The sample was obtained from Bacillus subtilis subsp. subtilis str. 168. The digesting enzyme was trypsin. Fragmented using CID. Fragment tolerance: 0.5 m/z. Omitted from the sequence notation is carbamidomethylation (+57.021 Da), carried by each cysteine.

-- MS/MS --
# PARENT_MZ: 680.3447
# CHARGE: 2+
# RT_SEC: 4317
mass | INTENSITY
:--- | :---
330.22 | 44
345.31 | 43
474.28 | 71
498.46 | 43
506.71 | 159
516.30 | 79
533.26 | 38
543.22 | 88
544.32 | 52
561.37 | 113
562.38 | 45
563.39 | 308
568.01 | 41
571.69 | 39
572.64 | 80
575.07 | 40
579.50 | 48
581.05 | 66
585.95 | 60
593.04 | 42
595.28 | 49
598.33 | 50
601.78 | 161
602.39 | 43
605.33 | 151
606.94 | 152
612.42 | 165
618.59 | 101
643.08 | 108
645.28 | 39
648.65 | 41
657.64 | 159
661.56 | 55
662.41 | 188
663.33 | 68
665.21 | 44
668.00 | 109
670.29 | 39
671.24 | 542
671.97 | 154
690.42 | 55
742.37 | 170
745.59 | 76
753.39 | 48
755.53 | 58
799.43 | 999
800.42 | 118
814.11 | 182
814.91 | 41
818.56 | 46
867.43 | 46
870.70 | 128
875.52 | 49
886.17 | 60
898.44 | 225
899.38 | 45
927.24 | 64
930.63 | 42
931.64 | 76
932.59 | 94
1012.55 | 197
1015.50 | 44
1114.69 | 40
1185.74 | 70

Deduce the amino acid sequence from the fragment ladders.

Precursor at m/z 680.3447 and 2+, hence neutral mass 1358.675 Da.

y series, C-terminal residue first, counted from water plus a proton (19.018):
y 345.31: +326.29 = a gap consistent with Y + Y
y 474.28: +128.97 = E
y 605.33: +131.05 = M
y 742.37: +137.04 = H
y 799.43: +57.06 = G
y 898.44: +99.01 = V
y 1012.55: +114.11 = N
The last y ion falls 347.13 short of MH+, which corresponds to a gap that this step does not resolve

b ladder, read from the N-terminal end, beginning with a proton (1.007):
b 561.37: +560.36 = a gap that this step does not resolve
b 755.53: +194.16 = maybe G + H, or P + P; order not shown
b 1015.50: +259.97 = maybe E + M, or F + L/I, or L/I + M(+15.99), or P + Y; order not shown
b 1114.69: +99.19 = V
b 1185.74: +71.05 = A
Going from the last b ion to the whole peptide (MH+ minus water): 155.93 = R

Putting the steps together: <347.13>NVGHMEVAR. This is not a full sequence.

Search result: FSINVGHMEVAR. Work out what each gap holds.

Gap 347.13 -> FSI (347.185)
Total: 1358.677 Da calculated, 1358.675 Da from the precursor.

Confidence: 99%
Peaks accounted for: 330.22 [b3-H2O] | 345.31 [y3] | 474.28 [y4] | 506.71 [y9^2] | 533.26 [a5] | 543.22 [b5-H2O] | 561.37 [b5] | 562.38 [b5 13C] | 563.39 [y10^2] | 605.33 [y5] | 606.94 [y11^2] | 671.24 [precursor-H2O^2] | 742.37 [y6] | 755.53 [b7] | 799.43 [y7] | 800.42 [y7 13C] | 898.44 [y8] | 899.38 [y8 13C] | 1012.55 [y9] | 1015.50 [b9] | 1114.69 [b10] | 1185.74 [b11]